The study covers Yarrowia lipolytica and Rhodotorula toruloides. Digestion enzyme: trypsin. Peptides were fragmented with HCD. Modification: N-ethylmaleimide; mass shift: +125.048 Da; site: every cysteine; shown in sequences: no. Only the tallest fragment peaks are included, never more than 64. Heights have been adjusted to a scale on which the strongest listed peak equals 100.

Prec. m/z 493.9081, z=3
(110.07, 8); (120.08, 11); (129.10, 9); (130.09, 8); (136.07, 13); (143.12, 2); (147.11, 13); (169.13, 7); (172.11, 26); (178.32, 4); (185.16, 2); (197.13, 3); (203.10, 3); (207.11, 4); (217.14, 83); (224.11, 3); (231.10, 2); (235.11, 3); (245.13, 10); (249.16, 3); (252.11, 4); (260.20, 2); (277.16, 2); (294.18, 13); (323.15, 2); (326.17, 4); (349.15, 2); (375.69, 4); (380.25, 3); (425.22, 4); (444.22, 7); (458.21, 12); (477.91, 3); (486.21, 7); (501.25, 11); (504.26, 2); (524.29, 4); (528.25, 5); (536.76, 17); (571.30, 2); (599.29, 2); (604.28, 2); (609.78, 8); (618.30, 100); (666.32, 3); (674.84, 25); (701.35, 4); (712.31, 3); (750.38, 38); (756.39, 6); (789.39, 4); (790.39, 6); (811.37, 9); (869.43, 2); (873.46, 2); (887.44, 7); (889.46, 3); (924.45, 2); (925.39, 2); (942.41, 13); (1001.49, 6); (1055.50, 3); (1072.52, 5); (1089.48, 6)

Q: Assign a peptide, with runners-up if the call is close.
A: MIYANHPEVMFK
Confidence in the match: near certain, 99%

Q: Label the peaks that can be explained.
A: imm. H 110.07, imm. F 120.08, y1-H2O 129.10, y1-NH3 130.09, imm. Y 136.07, y1 147.11, int. YA-CO 207.11, a2 217.14, int. NH-CO 224.11, int. YA 235.11, b2 245.13, int. NH 252.11, y2-NH3 277.16, y2 294.18, int. ANH 323.15, int. PEV 326.17, int. YAN 349.15, y6++ 375.69, y3 425.22, y7++ 444.22, int. YANH 486.21, y8++ 501.25, y4 524.29, b9++ 528.25, y9++ 536.76, int. PEVMF 604.28, y10-NH3++ 609.78, y10++ 618.30, y11-NH3++ 666.32, y11++ 674.84, y6 750.38, y7-H2O 869.43, y7 887.44, y8 1001.49, b9 1055.50, y9 1072.52